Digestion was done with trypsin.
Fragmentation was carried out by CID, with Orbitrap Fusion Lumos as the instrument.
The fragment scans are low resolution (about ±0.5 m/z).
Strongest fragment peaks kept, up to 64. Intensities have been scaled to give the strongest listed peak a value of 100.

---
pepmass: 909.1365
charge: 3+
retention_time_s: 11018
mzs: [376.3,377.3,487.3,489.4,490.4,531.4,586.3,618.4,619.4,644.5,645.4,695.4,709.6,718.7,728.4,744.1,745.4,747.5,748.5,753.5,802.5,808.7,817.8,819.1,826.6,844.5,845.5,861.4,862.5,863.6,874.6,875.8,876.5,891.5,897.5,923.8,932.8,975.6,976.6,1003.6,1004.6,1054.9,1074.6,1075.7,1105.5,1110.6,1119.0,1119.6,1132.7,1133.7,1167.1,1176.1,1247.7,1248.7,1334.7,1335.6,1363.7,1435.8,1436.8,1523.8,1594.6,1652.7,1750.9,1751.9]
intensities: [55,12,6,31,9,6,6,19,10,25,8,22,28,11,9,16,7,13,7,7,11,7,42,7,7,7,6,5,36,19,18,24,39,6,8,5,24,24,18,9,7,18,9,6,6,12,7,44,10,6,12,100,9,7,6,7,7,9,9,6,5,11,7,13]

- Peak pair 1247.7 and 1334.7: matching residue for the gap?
  The residue matching the gap of 87.0 is serine (S), residue mass 87.0.

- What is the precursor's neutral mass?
  With 1.00728 as the proton mass, (m/z − 1.00728) × 3 = 2724.388 Da.

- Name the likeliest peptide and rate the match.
  1. [TMT6plex]-TSLITEEEDSTSEVLDEELK[TMT6plex] (99%)

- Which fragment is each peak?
  y1 376.3
y2 489.4
y3 618.4
y4 747.5
y5 862.5
y6 975.6
y7 1074.6
b3 531.4
b4 644.5
b5 745.4
b6 874.6
b7 1003.6
b8 1132.7
b9 1247.7
b10 1334.7
b11 1435.8
b11 2+ 718.7
b13 2+ 826.6
b14 1750.9
b14 2+ 875.8
b15 2+ 932.8
b17 2+ 1054.9
b18 2+ 1119.0
y5-H2O 844.5
b5-NH3 728.4
b11-H2O 2+ 709.6
b13-H2O 2+ 817.8
b19-H2O 2+ or b19-NH3 2+ 1167.1
y1 isotope 377.3
y2 isotope 490.4
y3 isotope 619.4
b4 isotope 645.4
y4 isotope 748.5
y5 isotope 863.6
y6 isotope 976.6
b7 isotope 1004.6
y7 isotope 1075.7
b8 isotope 1133.7
b9 isotope 1248.7
b11 isotope 1436.8